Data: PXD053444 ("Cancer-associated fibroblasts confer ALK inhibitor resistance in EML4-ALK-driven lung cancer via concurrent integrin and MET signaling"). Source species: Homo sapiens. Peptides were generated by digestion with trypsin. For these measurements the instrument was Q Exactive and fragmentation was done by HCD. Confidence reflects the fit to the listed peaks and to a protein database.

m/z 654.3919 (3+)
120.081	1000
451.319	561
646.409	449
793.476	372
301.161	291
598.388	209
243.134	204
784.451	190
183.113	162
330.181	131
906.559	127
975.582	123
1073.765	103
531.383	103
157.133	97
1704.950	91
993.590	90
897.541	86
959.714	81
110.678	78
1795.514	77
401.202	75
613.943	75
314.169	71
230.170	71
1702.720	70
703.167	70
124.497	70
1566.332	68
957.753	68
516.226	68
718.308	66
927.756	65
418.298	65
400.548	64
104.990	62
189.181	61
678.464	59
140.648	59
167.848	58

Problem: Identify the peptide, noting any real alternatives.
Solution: [+304.2071]-IIDFLSALEGFK[+304.2071] 99%

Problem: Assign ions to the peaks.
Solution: 120.081 is imm. F | 243.134 is int LE | 314.169 is int ALE | 401.202 is int SALE | 418.298 is b1 | 451.319 is y1 | 531.383 is b2 | 598.388 is y2 | 646.409 is b3 | 784.451 is y4 | 793.476 is b4 | 897.541 is y5 | 906.559 is b5 | 975.582 is b6-H2O | 993.590 is b6